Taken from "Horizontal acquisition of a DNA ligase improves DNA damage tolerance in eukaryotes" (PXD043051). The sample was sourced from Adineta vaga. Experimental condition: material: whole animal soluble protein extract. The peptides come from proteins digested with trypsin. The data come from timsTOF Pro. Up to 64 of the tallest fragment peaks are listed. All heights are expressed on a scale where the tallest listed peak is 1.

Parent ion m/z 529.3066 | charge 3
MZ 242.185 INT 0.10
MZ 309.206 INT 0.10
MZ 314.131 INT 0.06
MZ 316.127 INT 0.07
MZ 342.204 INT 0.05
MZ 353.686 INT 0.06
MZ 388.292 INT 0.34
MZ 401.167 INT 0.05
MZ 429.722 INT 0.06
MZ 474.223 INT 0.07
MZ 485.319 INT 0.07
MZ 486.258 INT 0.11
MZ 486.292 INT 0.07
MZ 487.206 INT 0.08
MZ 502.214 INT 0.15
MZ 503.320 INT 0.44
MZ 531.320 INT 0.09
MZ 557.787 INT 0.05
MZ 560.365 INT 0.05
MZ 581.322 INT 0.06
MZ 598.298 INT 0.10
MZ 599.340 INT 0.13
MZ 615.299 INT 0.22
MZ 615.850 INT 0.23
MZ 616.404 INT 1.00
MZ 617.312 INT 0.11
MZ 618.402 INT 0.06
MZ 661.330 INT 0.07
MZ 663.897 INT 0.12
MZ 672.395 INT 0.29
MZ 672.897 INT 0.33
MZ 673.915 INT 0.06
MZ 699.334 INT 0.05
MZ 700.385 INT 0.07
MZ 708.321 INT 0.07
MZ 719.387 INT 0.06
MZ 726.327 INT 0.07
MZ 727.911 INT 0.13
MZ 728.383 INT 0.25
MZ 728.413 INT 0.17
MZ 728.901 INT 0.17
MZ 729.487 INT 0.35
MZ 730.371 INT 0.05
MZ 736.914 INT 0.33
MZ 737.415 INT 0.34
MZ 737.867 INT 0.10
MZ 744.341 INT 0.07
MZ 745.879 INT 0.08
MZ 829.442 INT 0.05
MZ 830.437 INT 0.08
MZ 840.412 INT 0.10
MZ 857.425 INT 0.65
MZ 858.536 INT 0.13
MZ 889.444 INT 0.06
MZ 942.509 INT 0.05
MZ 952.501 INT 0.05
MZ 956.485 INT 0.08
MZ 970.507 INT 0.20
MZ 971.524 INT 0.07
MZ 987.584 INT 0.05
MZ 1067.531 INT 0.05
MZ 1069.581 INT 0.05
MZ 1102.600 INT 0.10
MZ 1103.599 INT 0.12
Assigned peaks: y(3) +LKK (388.292), y(4) +D (503.320), y(5) +I (616.404), y(6) +L (729.487), y(7) +E (858.536), y(9) +DE (1102.600), y(10)^2 +K (615.850), y(11)^2 +L (672.395), y(12)^2 +E (736.914), b(5) (599.340), b(6) +E (728.383), b(7) +E (857.425), b(8) +L (970.507), y(4)-NH3 (486.292), y(12)-H2O^2 (727.911), b(8)-H2O (952.501), a(6) (700.385), a(8) (942.509), internal-LK (242.185), internal-LID (342.204), internal-ELKD (486.258), internal-DEEL (487.206), internal-KDEE (502.214), y(11)^2 isotope (672.897), y(12)-H2O^2 isotope (728.413), y(12)^2 isotope (737.415), y(9) isotope (1103.599)
Peptide candidates:
1. LELKDEELIDLKK | 0.99
Mods: none
Formula: C71H124N16O24
Bond coverage: 10 of 12
Order taken from the database: L11-K13